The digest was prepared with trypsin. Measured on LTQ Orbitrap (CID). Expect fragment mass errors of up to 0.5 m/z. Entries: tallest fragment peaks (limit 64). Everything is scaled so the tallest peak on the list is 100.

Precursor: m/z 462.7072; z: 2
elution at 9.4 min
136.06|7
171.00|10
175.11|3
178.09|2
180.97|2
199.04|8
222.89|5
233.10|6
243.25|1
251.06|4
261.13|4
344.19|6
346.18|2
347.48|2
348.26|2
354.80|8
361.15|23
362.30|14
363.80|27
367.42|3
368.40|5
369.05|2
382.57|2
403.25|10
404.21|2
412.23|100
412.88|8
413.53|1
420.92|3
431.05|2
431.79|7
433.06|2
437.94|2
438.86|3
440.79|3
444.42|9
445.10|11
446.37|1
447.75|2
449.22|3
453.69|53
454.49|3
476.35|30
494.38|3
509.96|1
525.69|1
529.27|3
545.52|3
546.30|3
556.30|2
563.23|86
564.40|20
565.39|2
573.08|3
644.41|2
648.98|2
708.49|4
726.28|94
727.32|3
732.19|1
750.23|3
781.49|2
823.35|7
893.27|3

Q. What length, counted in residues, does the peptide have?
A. Its length is 8 residues.

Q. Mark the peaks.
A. {"175.11": "y1+", "361.15": "y3+", "476.35": "y4+", "563.23": "y5+", "726.28": "y6+", "363.80": "y6++", "823.35": "y7+", "412.23": "y7++", "199.04": "b2+", "449.22": "b4+", "750.23": "b7+", "403.25": "y7-H2O++", "171.00": "a2+", "453.69": "prec-H2O++", "136.06": "imm(Y)", "564.40": "y5+ isotope", "727.32": "y6+ isotope"}

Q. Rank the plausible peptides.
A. TPYSDGER
Assignment confidence: confident

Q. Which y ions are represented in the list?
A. y1, y3, y4, y5, y6 and y7.

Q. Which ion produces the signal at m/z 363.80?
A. m/z 363.80, ion y6++, the last 6 residues (YSDGER), charge 2+.